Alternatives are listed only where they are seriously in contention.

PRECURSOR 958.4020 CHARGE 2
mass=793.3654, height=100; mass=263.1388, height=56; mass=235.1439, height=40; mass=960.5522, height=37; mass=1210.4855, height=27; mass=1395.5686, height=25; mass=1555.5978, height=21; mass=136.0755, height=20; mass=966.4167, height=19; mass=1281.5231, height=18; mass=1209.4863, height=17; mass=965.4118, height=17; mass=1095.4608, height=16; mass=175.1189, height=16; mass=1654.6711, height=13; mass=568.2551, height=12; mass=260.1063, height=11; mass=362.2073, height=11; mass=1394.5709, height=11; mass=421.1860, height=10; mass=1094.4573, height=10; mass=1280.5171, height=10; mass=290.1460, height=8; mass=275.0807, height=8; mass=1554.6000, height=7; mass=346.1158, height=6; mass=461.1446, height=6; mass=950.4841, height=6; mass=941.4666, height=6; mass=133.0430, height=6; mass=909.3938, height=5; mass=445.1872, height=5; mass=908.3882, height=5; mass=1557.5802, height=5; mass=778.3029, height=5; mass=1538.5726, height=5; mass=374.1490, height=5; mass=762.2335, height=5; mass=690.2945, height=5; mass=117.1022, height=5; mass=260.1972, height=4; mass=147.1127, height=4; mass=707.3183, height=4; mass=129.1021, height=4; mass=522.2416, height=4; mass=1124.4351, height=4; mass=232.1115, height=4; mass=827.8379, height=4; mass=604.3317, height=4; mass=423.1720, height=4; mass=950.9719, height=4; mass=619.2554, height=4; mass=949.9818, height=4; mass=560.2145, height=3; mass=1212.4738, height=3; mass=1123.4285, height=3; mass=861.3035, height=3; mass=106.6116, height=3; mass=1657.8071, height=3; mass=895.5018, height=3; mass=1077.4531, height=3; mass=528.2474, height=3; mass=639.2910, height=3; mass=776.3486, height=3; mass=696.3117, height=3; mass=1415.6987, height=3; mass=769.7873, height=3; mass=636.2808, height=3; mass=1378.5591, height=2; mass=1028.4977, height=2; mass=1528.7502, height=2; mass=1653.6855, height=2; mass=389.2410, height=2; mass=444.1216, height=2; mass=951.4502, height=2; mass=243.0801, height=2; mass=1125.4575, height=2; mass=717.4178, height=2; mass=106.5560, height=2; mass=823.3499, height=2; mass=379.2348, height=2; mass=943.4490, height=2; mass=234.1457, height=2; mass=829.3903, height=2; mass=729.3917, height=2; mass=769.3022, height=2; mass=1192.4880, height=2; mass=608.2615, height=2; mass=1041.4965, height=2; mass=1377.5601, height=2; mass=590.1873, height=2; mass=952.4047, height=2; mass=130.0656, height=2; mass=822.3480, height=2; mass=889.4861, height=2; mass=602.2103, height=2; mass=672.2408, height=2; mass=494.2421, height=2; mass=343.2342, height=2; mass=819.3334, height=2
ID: YVVC(+57.02)NADEGDPGAFMDR (0.99)
Formula: C80H118N22O29S2 | Calculated monoisotopic mass: 1914.7876 Da | Precursor mass error: +0.9 ppm | Explained intensity: 59% | Bonds covered: 15 of 16 | Precursor neutral mass: 1914.789 Da | Order not shown by the fragments: Y1-V2
Annotated peaks: 175.1189: y1, 290.1460: y2, 421.1860: y3, 568.2551: y4, 639.2910: y5, 696.3117: y6, 793.3654: y7, 908.3882: y8, 965.4118: y9, 1094.4573: y10, 1209.4863: y11, 1280.5171: y12, 1394.5709: y13, 1554.6000: y14, 263.1388: b2, 362.2073: b3, 522.2416: b4, 636.2808: b5, 707.3183: b6, 822.3480: b7, 1123.4285: b10, 619.2554: b5-NH3, 690.2945: b6-NH3, 235.1439: a2, 494.2421: a4, 232.1115: int VC(+57.02)-CO, 260.1063: int VC(+57.02), 275.0807: int C(+57.02)N, 346.1158: int C(+57.02)NA, 374.1490: int VC(+57.02)N, 445.1872: int VC(+57.02)NA, 461.1446: int C(+57.02)NAD, 133.0430: Imm-C(cam), 136.0755: Imm-Y, 909.3938: y8+i, 966.4167: y9+i, 1124.4351: b10+i

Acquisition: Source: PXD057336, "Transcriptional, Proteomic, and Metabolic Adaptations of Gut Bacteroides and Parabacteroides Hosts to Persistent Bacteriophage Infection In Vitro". Peptides were generated by digestion with trypsin. Fragmentation by HCD; spectra measured on Orbitrap Exploris 480.